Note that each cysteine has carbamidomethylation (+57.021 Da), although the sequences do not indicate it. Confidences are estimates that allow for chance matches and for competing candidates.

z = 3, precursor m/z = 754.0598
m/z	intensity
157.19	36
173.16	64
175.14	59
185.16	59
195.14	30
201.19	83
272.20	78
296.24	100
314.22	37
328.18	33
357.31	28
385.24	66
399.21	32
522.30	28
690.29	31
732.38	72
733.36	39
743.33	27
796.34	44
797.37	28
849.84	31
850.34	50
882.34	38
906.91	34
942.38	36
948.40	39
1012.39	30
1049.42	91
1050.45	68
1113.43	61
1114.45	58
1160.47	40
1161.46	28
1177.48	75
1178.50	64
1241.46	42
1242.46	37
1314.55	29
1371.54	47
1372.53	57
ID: LSLAIVDIGHQTTDFLM(ox)VDR (very high)
Mods: oxidation on M17
Chemical formula: C99H162N26O32S
Theoretical neutral mass: 2259.1569 Da
Protein match: Uncharacterized protein (Tery_4593, Q10W05)
Protein positions: 204-223
Species: Trichodesmium erythraeum
Assigned peaks: 201.19 = b(2), 385.24 = b(4), 173.16 = a(2), 1113.43 = y(9), 175.14 = y(1), 796.34 = y(6), 1241.46 = y(10), 882.34 = y(15)++ or b(9), 314.22 = b(3), 1242.46 = y(10) 13C, 690.29 = y(11)++, 195.14 = y(3)++, 1012.39 = y(8), 797.37 = y(6) 13C, 357.31 = a(4)

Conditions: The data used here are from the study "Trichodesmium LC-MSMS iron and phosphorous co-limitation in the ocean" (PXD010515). Organism: Trichodesmium erythraeum IMS101. Proteolytic enzyme: trypsin. Instrument | Orbitrap Fusion. Fragment tolerance: 0.5 m/z.